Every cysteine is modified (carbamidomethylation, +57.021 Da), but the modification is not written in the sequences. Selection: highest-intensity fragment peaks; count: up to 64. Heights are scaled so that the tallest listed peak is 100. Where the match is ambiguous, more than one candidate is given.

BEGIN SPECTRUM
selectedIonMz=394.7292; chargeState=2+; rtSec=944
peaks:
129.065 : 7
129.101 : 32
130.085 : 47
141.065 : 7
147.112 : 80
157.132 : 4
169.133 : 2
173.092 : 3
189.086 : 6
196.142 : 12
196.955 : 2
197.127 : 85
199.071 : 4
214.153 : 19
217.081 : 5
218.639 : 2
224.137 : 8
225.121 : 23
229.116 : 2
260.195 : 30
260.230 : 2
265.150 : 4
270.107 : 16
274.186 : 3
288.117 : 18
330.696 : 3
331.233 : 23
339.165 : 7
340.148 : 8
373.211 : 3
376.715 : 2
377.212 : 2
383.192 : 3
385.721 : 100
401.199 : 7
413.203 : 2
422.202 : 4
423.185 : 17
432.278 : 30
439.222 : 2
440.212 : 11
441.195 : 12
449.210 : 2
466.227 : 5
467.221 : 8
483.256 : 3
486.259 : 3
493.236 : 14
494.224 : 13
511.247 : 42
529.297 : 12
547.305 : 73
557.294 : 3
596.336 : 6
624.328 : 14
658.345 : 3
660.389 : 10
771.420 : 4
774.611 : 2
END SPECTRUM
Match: QLDTAIK
Probability correct: 0.99
Next best: -
Modifications: none
Precursor error: -0.2 ppm
Explained intensity: 74%
Backbone bonds with an ion: 6 of 6
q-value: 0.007
Observed mass: 787.444 Da
Peak annotations:
  129.101 y1-H2O
  130.085 y1-NH3
  147.112 y1
  173.092 internal TA
  189.086 internal DT-CO
  199.071 internal DT-H2O
  214.153 a2
  217.081 internal DT
  224.137 b2-H2O
  225.121 b2-NH3
  229.116 internal LD
  260.195 y2
  265.150 y5-H2O++
  270.107 internal DTA-H2O
  288.117 internal DTA
  330.696 y6++
  331.233 y3
  339.165 b3-H2O
  340.148 b3-NH3
  385.721 p-H2O++
  401.199 internal LDTA
  432.278 y4
  440.212 b4-H2O
  441.195 b4-NH3
  511.247 b5-H2O
  529.297 y5-H2O
  547.305 y5
  624.328 b6-H2O
  660.389 y6

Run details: Digestion of the proteins employed trypsin. Mass spectrometer Orbitrap Exploris 480, fragmentation HCD.